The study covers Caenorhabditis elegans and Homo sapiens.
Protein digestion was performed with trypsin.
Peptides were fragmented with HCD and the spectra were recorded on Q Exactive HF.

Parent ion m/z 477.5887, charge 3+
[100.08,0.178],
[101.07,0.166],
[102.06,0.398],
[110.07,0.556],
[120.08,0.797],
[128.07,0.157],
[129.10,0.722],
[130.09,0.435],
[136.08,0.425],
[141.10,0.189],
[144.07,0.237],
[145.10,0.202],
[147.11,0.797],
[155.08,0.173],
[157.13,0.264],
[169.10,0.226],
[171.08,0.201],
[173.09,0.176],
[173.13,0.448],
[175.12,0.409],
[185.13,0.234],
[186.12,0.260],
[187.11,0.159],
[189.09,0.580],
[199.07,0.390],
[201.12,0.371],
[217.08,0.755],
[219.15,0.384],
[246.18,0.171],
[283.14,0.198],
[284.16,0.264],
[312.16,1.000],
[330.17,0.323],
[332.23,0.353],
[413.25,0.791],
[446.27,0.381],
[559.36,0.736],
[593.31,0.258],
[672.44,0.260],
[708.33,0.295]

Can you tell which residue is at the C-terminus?
Lysine, i.e. K.

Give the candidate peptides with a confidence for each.
* LSEEDNAILNK(cam)K	0.90

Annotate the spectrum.
312.16 (b3-H2O), 147.11 (y1), 413.25 (LNK(cam) internal), 559.36 (y4), 129.10 (y1-H2O), 173.13 (a2), 130.09 (y1-NH3), 102.06 (immonium E), 446.27 (y3), 201.12 (b2), 332.23 (y2), 330.17 (b3), 672.44 (y5)

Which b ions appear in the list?
b2 and b3.